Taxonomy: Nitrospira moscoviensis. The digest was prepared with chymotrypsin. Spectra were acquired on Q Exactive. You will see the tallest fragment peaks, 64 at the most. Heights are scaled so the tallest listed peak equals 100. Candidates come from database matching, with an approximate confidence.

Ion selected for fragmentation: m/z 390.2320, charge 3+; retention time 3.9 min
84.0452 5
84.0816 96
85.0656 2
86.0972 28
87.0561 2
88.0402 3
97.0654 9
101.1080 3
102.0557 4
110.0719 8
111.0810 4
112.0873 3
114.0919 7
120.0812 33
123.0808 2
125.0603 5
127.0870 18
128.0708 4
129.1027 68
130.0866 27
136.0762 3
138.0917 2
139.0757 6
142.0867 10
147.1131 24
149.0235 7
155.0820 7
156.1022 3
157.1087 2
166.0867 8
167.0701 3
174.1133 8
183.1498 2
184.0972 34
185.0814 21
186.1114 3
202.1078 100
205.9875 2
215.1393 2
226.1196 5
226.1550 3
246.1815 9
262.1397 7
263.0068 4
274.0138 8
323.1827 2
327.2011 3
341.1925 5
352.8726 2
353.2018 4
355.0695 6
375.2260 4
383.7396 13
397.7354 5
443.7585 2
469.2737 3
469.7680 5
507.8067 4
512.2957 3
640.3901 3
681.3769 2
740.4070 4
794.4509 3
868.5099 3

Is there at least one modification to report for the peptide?
No.

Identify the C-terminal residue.
Lysine, written K.

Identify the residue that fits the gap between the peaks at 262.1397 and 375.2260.
A difference of 113.0863 is observed; it matches leucine or isoleucine (L/I), residue mass 113.0841.

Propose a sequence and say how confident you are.
1) GPKGRNAILDK, probability 99%

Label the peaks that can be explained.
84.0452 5 ?
84.0816 96 imm(K-17)
85.0656 2 ?
86.0972 28 imm(L/I)
87.0561 2 imm(N)
88.0402 3 imm(D)
97.0654 9 ?
101.1080 3 imm(K)
102.0557 4 ?
110.0719 8 ?
111.0810 4 ?
112.0873 3 imm(R-17)
114.0919 7 ?
120.0812 33 ?
123.0808 2 ?
125.0603 5 ?
127.0870 18 a2
128.0708 4 ?
129.1027 68 y1-18
130.0866 27 y1-17
136.0762 3 ?
138.0917 2 ?
139.0757 6 ?
142.0867 10 ?
147.1131 24 y1
149.0235 7 ?
155.0820 7 b2
156.1022 3 ?
157.1087 2 ?
166.0867 8 ?
167.0701 3 ?
174.1133 8 ?
183.1498 2 ?
184.0972 34 ?
185.0814 21 ?
186.1114 3 ?
202.1078 100 ?
205.9875 2 ?
215.1393 2 ?
226.1196 5 ?
226.1550 3 ?
246.1815 9 ?
262.1397 7 y2
263.0068 4 ?
274.0138 8 ?
323.1827 2 ?
327.2011 3 ?
341.1925 5 b7(2+)
352.8726 2 ?
353.2018 4 ?
355.0695 6 ?
375.2260 4 y3
383.7396 13 ?
397.7354 5 b8(2+)
443.7585 2 y8(2+)
469.2737 3 ?
469.7680 5 ?
507.8067 4 y9(2+)
512.2957 3 ?
640.3901 3 ?
681.3769 2 b7
740.4070 4 ?
794.4509 3 ?
868.5099 3 y8-18

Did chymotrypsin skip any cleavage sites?
Total missed: 1 (after L9).

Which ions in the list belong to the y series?
y1, y2, y3, y8 and y9.

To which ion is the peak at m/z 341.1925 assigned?
m/z 341.1925: b7(2+), the first 7 residues (GPKGRNA), charge 2+.

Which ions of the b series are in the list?
b2, b7 and b8.